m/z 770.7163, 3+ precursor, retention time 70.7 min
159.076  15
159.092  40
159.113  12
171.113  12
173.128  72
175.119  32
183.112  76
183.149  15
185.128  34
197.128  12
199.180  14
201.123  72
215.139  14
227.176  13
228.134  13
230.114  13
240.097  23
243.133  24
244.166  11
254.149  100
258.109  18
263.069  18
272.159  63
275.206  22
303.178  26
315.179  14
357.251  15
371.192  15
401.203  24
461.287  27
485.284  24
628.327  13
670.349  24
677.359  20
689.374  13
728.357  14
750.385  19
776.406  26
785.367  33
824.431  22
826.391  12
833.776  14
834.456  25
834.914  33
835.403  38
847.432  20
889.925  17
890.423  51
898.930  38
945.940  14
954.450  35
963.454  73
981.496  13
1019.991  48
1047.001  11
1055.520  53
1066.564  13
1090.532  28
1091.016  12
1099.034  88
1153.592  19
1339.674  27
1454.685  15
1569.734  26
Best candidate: ISALEQVDDWSNKFSEWKK
P(correct): 99%
Runners-up: none in contention
Formula: C105H156N26O33; Calculated mass: 2309.1328 Da; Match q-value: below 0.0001; Protein match: Golgin subfamily A member 4 (GOLGA4, Q13439); Protein positions: 1429-1447; Taxon: Homo sapiens; Precursor neutral mass: 2309.127 Da; Order not fixed by the main ion series: N12-K13, S15-E16
Interpreted peaks:
  159.076 int(SA)
  159.092 immonium W
  173.128 a2
  183.112 b2-H2O
  185.128 int(AL)
  201.123 b2
  215.139 int(LE-CO)
  228.134 int(QV)
  230.114 int(EQ-CO)
  240.097 int(EQ-H2O)
  243.133 int(LE)
  244.166 a3
  254.149 b3-H2O
  258.109 int(EQ)
  272.159 b3
  275.206 y2
  315.179 int(WK)
  371.192 int(LEQ)
  401.203 int(SALE)
  461.287 y3
  670.349 y10²⁺
  677.359 y5
  785.367 y12²⁺
  824.431 y6
  826.391 y13-NH3²⁺
  834.914 y13²⁺
  889.925 y14-H2O²⁺
  890.423 y14-NH3²⁺
  898.930 y14²⁺
  954.450 b9-NH3
  963.454 y15²⁺
  1019.991 y16²⁺
  1047.001 y17-NH3²⁺
  1055.520 y17²⁺
  1066.564 y8
  1099.034 y18²⁺
  1153.592 y9
  1339.674 y10
  1454.685 y11
  1569.734 y12

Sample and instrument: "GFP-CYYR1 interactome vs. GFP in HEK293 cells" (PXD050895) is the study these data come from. The sample material stems from Homo sapiens. Conditions of this sample: strain: HEK293; material: cell lysate; extract: GFP-Trap affinity pull-down. Enzymatic digestion was performed using trypsin. Run on Q Exactive HF-X, fragmented with HCD.